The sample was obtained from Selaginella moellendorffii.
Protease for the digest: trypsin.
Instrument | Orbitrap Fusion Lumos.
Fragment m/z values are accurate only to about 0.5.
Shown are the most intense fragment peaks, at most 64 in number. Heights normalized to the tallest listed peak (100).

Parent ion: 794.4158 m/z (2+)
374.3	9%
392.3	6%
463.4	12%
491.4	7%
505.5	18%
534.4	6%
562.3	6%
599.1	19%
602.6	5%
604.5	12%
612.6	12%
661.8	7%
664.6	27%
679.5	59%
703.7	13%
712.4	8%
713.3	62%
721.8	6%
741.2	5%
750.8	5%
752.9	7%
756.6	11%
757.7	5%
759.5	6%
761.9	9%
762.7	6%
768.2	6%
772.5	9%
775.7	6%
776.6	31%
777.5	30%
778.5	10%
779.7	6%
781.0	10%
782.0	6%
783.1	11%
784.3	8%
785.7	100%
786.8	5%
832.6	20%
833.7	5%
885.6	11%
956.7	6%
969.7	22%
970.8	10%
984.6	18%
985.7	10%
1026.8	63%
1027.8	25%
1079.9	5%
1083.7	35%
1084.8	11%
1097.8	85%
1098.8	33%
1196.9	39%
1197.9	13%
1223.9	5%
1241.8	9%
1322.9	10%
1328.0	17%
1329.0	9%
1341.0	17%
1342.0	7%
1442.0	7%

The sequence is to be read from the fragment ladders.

With m/z 794.4158 and charge 2+, the precursor has a neutral mass of 1586.817 Da.

y ions: C-terminus first, starting mass water plus a proton (19.018):
y ion 505.5: +486.5 = a gap, left open
y ion 604.5: +99.0 = V
y ion 703.7: +99.2 = V
y ion 832.6: +128.9 = E
y ion 969.7: +137.1 = H
y ion 1026.8: +57.1 = G
y ion 1097.8: +71.0 = A
y ion 1196.9: +99.1 = V
y ion 1328.0: +131.1 = M
Difference between MH+ and the last y ion: 259.8 = a gap consistent with E + M, or F + L/I, or L/I + M(+15.99), or P + Y

b series, read from the N-terminus, starting from a proton (1.007):
b ion 392.3: +391.3 = a gap, left open
b ion 491.4: +99.1 = V
b ion 562.3: +70.9 = A
b ion 756.6: +194.3 = a gap consistent with G + H, or P + P
b ion 885.6: +129.0 = E
b ion 984.6: +99.0 = V
b ion 1083.7: +99.1 = V
b ion 1241.8: +158.1 = a gap consistent with A + S, or G + T
b ion 1341.0: +99.2 = V
b ion 1442.0: +101.0 = T
From the last b ion up to MH+ less water: 127.8 = K/Q

What the steps support is [259.8]MVAGHEVV[158.1]VT(K/Q); they leave the rest open.

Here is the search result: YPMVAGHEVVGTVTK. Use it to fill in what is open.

259.8: YP, 260.116 by calculation
158.1: GT, 158.069 by calculation
Calculated mass 1586.813 Da; observed 1586.817 Da.

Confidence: almost certain
What each peak is:
| m/z | ion |
|---|---|
| 505.5 | y5 |
| 604.5 | y6 |
| 703.7 | y7 |
| 832.6 | y8 |
| 969.7 | y9 |
| 1026.8 | y10 |
| 1097.8 | y11 |
| 1196.9 | y12 |
| 599.1 | y12++ |
| 1328.0 | y13 |
| 664.6 | y13++ |
| 713.3 | y14++ |
| 392.3 | b3 |
| 491.4 | b4 |
| 562.3 | b5 |
| 756.6 | b7 |
| 885.6 | b8 |
| 984.6 | b9 |
| 1083.7 | b10 |
| 1241.8 | b12 |
| 1341.0 | b13 |
| 1442.0 | b14 |
| 1079.9 | y11-H2O |
| 374.3 | b3-H2O |
| 1322.9 | b13-H2O |
| 463.4 | a4 |
| 534.4 | a5 |
| 956.7 | a9 |
| 785.7 | precursor-H2O++ |
| 757.7 | b7 iso1 |
| 833.7 | y8 iso1 |
| 970.8 | y9 iso1 |
| 985.7 | b9 iso1 |
| 1027.8 | y10 iso1 |
| 1084.8 | b10 iso1 |
| 1098.8 | y11 iso1 |
| 1197.9 | y12 iso1 |
| 1329.0 | y13 iso1 |
| 1342.0 | b13 iso1 |